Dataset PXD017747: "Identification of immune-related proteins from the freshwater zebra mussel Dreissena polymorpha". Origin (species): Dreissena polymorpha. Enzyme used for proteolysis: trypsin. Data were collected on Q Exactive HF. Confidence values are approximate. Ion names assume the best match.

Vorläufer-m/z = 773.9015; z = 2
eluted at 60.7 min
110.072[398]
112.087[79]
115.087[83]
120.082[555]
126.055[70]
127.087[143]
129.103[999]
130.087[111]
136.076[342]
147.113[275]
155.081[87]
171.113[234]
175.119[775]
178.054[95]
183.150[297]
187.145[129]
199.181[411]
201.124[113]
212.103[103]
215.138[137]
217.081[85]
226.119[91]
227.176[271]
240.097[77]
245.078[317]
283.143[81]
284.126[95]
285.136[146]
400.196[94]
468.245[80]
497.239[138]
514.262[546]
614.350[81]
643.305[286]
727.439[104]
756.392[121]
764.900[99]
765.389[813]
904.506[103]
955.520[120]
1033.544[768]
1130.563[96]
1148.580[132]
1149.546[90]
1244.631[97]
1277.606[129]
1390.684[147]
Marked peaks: 175.119 is y1 +R | 904.506 is y7 | 1033.544 is y8 +E | 1148.580 is y9 +D | 1277.606 is y10 +E | 1390.684 is y11 +L | 514.262 is b4 | 643.305 is b5 +E | 756.392 is b6 +I | 1130.563 is b9 +NLF | 1244.631 is b10 +N | 400.196 is y3-NH3 | 497.239 is b4-NH3 | 764.900 is precursor-H2O^2 | 765.389 is precursor-NH3^2 | 217.081 is int. ED-CO | 245.078 is int. ED | 112.087 is imm R-NH3 | 120.082 is imm F
Possible sequences:
1) RLEDEINLFNQR (0.99)
Modified residues: none
Matched intensity: 51%
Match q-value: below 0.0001
Protein's organism: Dreissena polymorpha
Precursor neutral mass: 1545.788 Da
Order not shown by the fragments: N7-F9